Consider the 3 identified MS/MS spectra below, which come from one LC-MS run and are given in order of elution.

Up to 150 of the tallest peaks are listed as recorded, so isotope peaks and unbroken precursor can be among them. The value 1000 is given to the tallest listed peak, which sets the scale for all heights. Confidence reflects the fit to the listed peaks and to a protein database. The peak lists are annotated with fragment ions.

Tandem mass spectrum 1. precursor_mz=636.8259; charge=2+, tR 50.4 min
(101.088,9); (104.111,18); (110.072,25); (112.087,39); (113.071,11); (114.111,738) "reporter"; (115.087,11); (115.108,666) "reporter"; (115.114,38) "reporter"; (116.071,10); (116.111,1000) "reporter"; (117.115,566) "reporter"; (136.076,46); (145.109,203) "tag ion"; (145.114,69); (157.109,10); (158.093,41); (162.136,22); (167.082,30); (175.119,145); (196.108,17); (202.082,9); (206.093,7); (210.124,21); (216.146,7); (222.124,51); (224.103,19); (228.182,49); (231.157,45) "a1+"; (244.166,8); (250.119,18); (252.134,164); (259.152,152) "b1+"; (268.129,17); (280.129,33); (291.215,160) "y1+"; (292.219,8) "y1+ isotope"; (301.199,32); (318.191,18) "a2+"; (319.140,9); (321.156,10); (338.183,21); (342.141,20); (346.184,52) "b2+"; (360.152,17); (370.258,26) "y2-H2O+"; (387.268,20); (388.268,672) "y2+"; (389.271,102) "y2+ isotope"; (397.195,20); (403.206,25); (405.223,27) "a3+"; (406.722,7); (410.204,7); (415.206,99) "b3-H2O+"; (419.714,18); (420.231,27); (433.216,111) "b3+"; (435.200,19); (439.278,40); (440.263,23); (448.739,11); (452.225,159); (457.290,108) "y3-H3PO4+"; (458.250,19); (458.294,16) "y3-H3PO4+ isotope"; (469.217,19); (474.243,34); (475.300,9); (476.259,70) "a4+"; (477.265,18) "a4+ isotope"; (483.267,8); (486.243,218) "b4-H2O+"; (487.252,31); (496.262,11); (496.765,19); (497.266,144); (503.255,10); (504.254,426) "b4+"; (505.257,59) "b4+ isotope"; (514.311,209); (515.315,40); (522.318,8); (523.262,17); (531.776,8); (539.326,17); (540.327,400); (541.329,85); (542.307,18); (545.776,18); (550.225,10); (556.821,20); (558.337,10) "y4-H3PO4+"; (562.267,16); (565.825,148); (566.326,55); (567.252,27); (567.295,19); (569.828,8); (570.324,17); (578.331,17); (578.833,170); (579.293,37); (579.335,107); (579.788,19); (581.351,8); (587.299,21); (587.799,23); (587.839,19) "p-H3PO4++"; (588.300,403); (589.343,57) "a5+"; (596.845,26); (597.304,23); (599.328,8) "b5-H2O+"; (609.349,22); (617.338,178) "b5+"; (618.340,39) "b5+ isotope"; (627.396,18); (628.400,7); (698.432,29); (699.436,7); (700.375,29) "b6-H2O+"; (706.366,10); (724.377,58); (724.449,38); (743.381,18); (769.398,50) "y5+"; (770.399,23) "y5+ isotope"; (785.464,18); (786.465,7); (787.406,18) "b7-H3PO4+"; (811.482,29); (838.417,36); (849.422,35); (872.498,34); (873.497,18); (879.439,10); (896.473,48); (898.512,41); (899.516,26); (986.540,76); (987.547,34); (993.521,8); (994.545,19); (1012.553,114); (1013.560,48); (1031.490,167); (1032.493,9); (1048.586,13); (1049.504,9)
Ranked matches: {"(+144.10)-NSSAITS(+79.97)PK(+144.10)": "98%"}
Matched intensity: 56%
Backbone bonds with an ion: 7 of 8
Protein match: Calcium/calmodulin-dependent protein kinase type II subunit beta (Camk2b, P28652)
Order not fixed by the main ion series: T6-S7

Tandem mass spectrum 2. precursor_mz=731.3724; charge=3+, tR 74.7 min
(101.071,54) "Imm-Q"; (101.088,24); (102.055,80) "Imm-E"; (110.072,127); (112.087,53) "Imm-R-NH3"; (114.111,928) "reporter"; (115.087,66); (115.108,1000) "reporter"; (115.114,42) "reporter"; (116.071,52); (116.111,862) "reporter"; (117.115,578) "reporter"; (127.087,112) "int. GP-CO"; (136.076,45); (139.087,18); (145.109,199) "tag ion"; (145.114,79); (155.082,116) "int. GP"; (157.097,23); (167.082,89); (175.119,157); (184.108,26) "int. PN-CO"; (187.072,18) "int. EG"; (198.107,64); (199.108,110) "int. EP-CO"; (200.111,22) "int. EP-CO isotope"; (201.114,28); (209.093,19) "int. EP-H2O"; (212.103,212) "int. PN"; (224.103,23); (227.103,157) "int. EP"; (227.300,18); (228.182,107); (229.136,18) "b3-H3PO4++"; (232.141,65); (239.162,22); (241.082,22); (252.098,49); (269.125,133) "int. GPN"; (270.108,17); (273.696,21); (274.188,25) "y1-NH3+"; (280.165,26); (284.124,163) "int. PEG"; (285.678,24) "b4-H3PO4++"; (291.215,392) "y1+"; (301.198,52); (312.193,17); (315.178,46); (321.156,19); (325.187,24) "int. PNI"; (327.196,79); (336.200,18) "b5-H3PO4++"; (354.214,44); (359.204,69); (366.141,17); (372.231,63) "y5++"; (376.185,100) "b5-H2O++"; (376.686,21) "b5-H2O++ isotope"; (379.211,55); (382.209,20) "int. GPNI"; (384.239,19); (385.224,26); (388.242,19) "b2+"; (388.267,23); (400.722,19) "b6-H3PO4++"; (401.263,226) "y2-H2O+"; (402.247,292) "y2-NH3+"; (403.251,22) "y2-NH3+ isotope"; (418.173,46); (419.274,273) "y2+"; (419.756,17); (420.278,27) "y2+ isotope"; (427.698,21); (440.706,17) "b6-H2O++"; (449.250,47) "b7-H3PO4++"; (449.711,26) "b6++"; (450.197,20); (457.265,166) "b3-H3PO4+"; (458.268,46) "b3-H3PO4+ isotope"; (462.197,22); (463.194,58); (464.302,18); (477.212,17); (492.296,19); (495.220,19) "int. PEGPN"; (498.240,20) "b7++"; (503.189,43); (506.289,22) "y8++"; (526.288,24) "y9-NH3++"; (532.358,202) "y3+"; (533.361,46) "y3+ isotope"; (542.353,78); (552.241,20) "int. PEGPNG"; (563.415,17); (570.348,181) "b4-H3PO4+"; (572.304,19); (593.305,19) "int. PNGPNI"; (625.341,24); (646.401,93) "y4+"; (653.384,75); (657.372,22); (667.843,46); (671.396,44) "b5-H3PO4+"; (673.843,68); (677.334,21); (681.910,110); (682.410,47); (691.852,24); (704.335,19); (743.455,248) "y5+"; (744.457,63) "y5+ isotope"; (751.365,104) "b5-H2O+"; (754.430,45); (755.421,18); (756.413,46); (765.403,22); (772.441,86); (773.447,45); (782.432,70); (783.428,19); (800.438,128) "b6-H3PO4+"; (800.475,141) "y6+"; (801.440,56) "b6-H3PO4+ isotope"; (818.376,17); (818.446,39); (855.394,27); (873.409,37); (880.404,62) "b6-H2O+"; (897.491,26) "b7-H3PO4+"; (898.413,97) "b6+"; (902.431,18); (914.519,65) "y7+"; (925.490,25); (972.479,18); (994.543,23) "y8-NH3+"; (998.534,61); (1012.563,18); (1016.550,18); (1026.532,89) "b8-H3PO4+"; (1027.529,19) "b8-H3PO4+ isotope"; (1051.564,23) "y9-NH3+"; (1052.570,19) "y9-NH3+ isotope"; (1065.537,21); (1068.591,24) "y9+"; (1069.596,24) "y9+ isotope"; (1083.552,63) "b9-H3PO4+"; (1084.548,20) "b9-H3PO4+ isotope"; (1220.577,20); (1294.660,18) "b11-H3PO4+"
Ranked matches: {"(+144.10)-RSS(+79.97)ITEPEGPNGPNIQK(+144.10)": "90%", "(+144.10)-RS(+79.97)SITEPEGPNGPNIQK(+144.10)": "5%"}
These differ only in where the modification sits.
Matched intensity: 74%
Backbone bonds with an ion: 12 of 16
Order not fixed by the main ion series: R1-S2, S3-E6

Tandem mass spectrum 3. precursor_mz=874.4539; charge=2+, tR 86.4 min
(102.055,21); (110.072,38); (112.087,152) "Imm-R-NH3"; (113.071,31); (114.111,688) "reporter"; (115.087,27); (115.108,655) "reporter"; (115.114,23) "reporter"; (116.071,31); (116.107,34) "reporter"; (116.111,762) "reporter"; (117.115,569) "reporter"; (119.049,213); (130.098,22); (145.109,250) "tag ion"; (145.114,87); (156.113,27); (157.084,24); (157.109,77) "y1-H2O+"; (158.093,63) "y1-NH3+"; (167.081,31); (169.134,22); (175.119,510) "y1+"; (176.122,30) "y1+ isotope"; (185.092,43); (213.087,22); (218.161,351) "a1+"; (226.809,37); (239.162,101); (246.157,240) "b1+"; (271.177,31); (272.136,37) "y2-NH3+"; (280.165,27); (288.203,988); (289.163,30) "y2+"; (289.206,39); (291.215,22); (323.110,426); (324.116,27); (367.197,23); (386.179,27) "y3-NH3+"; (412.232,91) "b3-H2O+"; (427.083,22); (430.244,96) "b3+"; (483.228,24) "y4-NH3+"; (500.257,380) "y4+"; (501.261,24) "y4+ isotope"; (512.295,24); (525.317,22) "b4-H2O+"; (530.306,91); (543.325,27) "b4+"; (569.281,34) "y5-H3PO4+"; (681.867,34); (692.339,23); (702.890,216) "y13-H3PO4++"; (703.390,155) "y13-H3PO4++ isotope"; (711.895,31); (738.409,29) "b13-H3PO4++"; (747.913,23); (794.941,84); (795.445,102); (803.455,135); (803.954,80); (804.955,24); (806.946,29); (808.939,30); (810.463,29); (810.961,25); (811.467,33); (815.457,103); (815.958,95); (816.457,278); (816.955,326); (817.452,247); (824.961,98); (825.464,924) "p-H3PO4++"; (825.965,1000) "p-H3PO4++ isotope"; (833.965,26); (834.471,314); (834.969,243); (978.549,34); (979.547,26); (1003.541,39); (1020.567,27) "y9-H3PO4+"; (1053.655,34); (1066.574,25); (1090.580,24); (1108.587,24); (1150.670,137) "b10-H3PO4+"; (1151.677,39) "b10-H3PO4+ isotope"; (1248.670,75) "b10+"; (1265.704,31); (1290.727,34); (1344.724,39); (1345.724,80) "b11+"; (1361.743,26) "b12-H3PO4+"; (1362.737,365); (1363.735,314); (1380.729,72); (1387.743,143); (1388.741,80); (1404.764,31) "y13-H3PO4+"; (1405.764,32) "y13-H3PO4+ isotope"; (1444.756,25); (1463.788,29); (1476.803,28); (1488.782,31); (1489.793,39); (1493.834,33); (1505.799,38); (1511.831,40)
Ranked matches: {"(+144.10)-TPSISPVRVS(+79.97)PNNR": "90%", "(+144.10)-TPSIS(+79.97)PVRVSPNNR": "10%"}
These differ only in where the modification sits.
Matched intensity: 55%
Backbone bonds with an ion: 7 of 13
Protein match: Catenin delta-2 (Ctnnd2, O35927)
Order not fixed by the main ion series: P2-S3, S5-S10

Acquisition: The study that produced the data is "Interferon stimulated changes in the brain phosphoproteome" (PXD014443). The sample was sourced from Mus musculus. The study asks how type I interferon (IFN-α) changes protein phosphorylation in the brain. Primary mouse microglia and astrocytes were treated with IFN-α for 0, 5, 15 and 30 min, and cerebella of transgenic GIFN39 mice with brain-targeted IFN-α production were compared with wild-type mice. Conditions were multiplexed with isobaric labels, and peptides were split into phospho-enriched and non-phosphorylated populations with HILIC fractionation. Digestion protease: trypsin. The experiment used Q Exactive as its mass spectrometer.